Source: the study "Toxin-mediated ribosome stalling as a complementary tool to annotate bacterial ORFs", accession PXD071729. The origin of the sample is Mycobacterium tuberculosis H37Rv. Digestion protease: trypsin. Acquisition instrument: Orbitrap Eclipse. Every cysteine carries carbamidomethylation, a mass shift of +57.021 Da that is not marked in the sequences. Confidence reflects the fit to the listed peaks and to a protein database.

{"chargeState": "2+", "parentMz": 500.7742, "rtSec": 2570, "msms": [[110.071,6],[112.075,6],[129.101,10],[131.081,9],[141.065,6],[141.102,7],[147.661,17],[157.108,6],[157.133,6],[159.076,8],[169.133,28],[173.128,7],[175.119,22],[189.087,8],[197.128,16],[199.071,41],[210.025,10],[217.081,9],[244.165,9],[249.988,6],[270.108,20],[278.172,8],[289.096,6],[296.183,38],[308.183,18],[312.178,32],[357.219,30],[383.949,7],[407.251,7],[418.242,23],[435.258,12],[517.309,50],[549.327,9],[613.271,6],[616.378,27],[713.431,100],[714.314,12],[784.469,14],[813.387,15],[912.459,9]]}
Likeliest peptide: DTAPVVSGVR, probability 0.99
Modified residues: none
Chemical formula: C42H73N13O15
Calculated mass: 999.5349 Da
Precursor mass error: -1.1 ppm
Explained intensity: 58%
Cleavages seen: 6 of 9
Species: Mycobacterium tuberculosis
Observed mass: 999.534 Da
Order not fixed by the main ion series: D1-T2, S7-V9
Ion assignments: y1-H2O (157.108), internal PV-CO (169.133), y1 (175.119), a2 (189.087), internal PV (197.128), b2-H2O (199.071), b2 (217.081), b3-H2O (270.108), y7 2+ (357.219), y4 (418.242), y5 (517.309), y6 (616.378), y7 (713.431), y8 (784.469)